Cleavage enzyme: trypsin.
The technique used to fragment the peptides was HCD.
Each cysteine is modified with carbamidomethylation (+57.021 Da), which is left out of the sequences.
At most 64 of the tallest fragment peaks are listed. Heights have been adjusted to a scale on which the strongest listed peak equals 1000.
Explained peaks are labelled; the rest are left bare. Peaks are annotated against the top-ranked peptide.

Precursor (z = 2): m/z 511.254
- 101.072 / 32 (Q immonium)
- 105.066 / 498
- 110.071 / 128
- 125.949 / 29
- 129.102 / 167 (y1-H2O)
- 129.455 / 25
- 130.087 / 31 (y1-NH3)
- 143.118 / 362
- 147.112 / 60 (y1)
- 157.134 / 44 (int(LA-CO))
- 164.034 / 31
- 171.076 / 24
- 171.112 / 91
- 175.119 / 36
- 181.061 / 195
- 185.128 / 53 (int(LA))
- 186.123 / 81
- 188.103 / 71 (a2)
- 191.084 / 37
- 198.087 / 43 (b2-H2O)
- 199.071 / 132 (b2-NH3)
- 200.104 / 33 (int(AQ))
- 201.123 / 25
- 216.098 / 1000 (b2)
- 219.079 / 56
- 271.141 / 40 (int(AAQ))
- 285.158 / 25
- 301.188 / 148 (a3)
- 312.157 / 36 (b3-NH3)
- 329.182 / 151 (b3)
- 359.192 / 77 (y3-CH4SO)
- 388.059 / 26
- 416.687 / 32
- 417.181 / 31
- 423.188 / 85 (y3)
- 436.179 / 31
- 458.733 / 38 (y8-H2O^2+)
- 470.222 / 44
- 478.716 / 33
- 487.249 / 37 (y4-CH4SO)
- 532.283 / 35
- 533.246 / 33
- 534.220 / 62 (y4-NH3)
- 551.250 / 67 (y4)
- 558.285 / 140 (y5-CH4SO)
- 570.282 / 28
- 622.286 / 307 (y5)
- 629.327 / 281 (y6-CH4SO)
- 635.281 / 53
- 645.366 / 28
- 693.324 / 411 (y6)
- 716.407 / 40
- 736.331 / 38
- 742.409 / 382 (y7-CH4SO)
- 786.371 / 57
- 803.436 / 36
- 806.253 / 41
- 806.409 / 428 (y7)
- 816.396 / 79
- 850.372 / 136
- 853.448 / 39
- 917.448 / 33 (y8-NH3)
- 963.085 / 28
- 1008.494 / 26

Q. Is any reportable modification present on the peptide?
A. Reportable modification: yes; oxidation on M7.

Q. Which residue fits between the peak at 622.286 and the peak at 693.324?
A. Difference 71.038, in line with alanine (A) (residue mass 71.037).

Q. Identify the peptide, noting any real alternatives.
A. SQLAAQM[Oxidation]EK (0.99)

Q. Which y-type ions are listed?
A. y1, y3, y4, y5, y6 and y7.

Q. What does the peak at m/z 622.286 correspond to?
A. m/z 622.286 is labelled y5, which refers to the last 5 residues (AQMEK), charge 1+.

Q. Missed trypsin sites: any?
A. No missed cleavages.

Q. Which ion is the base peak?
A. What appears at m/z 216.098 is b2, namely the first 2 residues (SQ), charge 1+.